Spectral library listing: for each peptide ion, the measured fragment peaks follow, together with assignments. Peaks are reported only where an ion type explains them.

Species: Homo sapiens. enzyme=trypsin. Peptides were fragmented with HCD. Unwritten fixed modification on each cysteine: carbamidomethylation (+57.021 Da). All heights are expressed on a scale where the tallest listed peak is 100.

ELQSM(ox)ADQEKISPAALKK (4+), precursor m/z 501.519
101.071 20 imm(Q)
102.055 12 a1
104.053 2 imm(M)
129.102 100 y1-H2O
130.086 18 y1-NH3
147.113 20 y1
215.139 24 a2
225.123 10 b2-H2O
240.133 15 internal-PAA
243.134 2 b2
275.207 9 y2
314.213 6 y6++
327.165 5 internal-SPAA
353.180 9 b3-H2O
353.218 5 internal-PAAL
371.230 5 internal-EKI
388.292 5 y3
459.329 13 y4
530.366 7 y5
598.356 5 y11-NH3++
627.419 19 y6
664.379 2 y12++
699.894 5 y13++
700.398 7 y13++ isotope
714.453 16 y7
827.533 7 y8
Assignment confidence: almost certain, 99%